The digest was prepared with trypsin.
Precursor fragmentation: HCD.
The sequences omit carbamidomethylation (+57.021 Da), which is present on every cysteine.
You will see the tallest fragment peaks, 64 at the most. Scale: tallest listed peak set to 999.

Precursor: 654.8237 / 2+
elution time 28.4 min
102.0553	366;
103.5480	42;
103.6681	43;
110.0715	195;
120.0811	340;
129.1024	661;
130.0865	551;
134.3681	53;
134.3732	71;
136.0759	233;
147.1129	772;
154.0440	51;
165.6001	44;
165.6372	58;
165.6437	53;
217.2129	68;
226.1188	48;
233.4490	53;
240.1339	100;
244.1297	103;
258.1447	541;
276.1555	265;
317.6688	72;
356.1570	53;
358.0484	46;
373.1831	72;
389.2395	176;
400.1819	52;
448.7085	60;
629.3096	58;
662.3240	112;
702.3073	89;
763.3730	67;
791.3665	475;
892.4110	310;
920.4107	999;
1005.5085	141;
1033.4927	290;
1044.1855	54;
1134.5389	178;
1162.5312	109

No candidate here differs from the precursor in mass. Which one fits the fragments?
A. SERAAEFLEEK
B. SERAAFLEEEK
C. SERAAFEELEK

C
In terms of matched b and y ions, the counts are 6 for A, 6 for B and 9 for C.

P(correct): 99%
Assignments:
147.1129 y1
276.1555 y2
389.2395 y3
373.1831 b3
662.3240 b6
791.3665 b7
920.4107 b8
1033.4927 b9
1162.5312 b10
129.1024 y1-H2O
130.0865 y1-NH3
258.1447 y2-H2O
629.3096 y5-H2O
356.1570 b3-NH3
763.3730 a7
892.4110 a8
1134.5389 a10
102.0553 Imm-E
120.0811 Imm-F